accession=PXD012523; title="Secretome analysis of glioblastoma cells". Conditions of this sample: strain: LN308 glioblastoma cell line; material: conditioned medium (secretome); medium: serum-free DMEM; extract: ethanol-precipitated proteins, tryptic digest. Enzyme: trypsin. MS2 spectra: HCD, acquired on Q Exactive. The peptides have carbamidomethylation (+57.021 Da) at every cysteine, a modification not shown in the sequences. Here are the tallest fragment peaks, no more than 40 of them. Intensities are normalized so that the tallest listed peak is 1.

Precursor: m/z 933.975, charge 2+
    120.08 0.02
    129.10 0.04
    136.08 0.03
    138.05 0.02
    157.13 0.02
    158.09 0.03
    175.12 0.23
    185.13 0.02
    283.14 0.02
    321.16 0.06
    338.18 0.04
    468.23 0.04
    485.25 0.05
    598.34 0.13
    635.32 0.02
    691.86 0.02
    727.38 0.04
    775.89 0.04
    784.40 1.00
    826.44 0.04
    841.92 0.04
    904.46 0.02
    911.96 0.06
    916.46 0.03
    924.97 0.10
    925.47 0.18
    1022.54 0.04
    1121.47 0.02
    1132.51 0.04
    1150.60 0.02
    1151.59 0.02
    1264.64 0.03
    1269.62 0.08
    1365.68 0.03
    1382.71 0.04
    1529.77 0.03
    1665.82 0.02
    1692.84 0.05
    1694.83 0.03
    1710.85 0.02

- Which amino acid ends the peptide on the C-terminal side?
  The residue is arginine (R).

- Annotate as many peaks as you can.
  y1+ 175.12
y2+ 338.18
y3+ 485.25
y4+ 598.34
y5+ 727.38
y6+ 826.44
y14++ 784.40
y15++ 841.92
b2+ 185.13
b13+ 1269.62
b13++ 635.32
b14+ 1382.71
b14++ 691.86
b15+ 1529.77
b16+ 1692.84
y1-NH3+ 158.09
y2-NH3+ 321.16
y3-NH3+ 468.23
y8-NH3+ 1022.54
y9-NH3+ 1150.60
y10-NH3+ 1264.64
y14-NH3++ 775.89
b14-NH3+ 1365.68
a2+ 157.13
p-H2O++ 924.97
p-NH3++ 925.47
F immonium 120.08
Y immonium 136.08
y9-NH3+ isotope 1151.59

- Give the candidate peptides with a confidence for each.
  LADGGATNQGRVEIFYR (confidence 99%)

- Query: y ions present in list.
  y1, y2, y3, y4, y5, y6, y14 and y15.